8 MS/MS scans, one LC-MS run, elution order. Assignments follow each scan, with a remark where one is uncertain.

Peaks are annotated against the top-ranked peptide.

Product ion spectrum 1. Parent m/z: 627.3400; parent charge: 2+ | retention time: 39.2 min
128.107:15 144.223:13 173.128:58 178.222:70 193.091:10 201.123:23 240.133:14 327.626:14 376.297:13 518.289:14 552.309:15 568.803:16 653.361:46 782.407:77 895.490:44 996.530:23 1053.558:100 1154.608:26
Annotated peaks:
ion	m/z
a2	173.128
b2	201.123
b3-H2O	240.133
y3	552.309
y9-H2O²⁺	568.803
y4	653.361
y5	782.407
y6	895.490
y7	996.530
y8	1053.558
y9	1154.608
Top candidate: VTGTLETK(+114.04)YK
Assignment confidence: favoured, 70%
Other candidates: VTGTLETKYK(+114.04) (outside chance, 25%)
The peaks do not settle the modification site.

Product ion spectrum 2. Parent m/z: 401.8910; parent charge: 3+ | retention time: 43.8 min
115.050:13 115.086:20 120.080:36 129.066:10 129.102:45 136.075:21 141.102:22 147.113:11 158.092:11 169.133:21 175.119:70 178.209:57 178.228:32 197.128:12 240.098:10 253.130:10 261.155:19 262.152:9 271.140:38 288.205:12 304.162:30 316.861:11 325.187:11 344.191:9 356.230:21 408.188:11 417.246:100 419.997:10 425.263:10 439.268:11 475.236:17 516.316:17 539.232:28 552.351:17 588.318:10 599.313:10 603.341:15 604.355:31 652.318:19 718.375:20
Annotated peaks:
ion	m/z
y1-H2O	129.102
y1	147.113
y2	261.155
y3-CH4SO	344.191
b2	356.230
y3	408.188
y4-CH4SO	475.236
y4	539.232
b4	552.351
y5-CH4SO	588.318
y5	652.318
Top candidate: IK(+114.04)PVLMM(+15.99)NK
Assignment confidence: favoured, 80%
Other candidates: IK(+114.04)PVLM(+15.99)MNK (outside chance, 10%)
The peaks do not settle the modification site.

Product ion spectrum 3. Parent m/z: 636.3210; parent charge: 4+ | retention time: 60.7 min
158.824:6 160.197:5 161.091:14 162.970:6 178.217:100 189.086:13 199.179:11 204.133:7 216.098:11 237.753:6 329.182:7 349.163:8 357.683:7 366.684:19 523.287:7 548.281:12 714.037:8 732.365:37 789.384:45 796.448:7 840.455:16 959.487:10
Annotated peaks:
ion	m/z
a2	161.091
b2	189.086
internal SQ	216.098
internal SQL	329.182
y8-H2O²⁺	357.683
y8²⁺	366.684
y6	548.281
y8	732.365
y9	789.384
y11	959.487
Top candidate: TSSQLVTMHDLK(+114.04)QGLGPSGTSGAR
Assignment confidence: uncertain, 60%
Other candidates: anything else (uncertain, 40%)

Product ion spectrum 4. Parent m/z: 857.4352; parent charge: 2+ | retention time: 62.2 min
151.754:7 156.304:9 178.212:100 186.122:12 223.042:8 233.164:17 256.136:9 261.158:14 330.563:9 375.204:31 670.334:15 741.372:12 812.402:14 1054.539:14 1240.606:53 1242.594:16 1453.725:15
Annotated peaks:
ion	m/z
a2	233.164
b2	261.158
b3	375.204
y11²⁺	670.334
y6	741.372
y7	812.402
y8	1054.539
y10	1240.606
y12	1453.725
Top candidate: FINVGEK(+114.04)AYSC(+57.02)ALK
Assignment confidence: probable, 90%
Other candidates: none

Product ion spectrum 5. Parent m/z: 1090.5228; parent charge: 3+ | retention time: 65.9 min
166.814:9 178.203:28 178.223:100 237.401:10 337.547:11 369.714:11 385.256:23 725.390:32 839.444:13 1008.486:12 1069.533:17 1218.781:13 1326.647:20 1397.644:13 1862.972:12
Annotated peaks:
ion	m/z
y3	385.256
y6	725.390
y7	839.444
y9	1069.533
y11	1326.647
y12	1397.644
Top candidate: ALGIHQTGQK(+114.04)VTDDMYAEQTENPENPLR
Assignment confidence: uncertain, 60%
Other candidates: anything else (uncertain, 40%)

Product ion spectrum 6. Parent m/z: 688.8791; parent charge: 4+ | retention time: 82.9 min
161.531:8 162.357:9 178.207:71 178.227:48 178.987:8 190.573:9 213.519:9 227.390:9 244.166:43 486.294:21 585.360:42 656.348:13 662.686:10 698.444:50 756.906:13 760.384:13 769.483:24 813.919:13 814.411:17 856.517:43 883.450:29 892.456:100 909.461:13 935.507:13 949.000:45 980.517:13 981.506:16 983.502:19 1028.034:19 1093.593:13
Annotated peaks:
ion	m/z
y2	244.166
y4	486.294
y5	585.360
y6	698.444
y7	769.483
y8	856.517
b15-H2O²⁺	883.450
b15²⁺	892.456
b16²⁺	949.000
b17-H2O²⁺	983.502
b18²⁺	1028.034
Top candidate: KLDLLC(+57.02)K(+114.04)TSHLSDTGISALVEIPK
Assignment confidence: favoured, 70%
Other candidates: K(+114.04)LDLLC(+57.02)KTSHLSDTGISALVEIPK (outside chance, 20%)
The peaks do not settle the modification site.

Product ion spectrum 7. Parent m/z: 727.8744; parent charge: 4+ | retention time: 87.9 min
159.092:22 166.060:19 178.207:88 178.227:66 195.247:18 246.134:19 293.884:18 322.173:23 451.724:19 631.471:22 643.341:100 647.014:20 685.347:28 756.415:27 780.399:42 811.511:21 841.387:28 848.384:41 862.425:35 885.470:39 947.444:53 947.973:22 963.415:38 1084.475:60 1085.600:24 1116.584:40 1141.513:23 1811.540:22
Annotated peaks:
ion	m/z
y5²⁺	322.173
y5	643.341
y6	756.415
b13²⁺	780.399
y7	885.470
b16-NH3²⁺	947.444
y9	1085.600
Top candidate: VLK(+114.04)HGGELYFSDVYTSLELPEEIR
Assignment confidence: uncertain, 60%
Other candidates: anything else (uncertain, 40%)

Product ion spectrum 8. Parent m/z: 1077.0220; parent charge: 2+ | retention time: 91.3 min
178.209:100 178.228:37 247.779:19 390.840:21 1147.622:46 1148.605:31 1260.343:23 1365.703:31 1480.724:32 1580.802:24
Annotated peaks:
ion	m/z
y8	1147.622
y10	1365.703
y11	1480.724
Top candidate: SEVEEVDFAGWLC(+57.02)K(+114.04)TLR
Assignment confidence: uncertain, 60%
Other candidates: anything else (uncertain, 40%)

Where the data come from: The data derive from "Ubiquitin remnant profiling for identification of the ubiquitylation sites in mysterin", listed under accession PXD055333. Origin (species): Homo sapiens. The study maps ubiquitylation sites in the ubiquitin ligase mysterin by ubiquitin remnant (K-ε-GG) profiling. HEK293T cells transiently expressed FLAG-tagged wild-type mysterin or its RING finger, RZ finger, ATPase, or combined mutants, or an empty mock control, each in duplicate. Recorded for this sample: strain: HEK293T; material: cells; genotype: mysterin RING finger mutant (H4014N) overexpression; extract: K-ε-GG ubiquitin remnant peptide enrichment. Digest: trypsin. The fragmentation method was HCD, and the measurements were made on Orbitrap Fusion Lumos.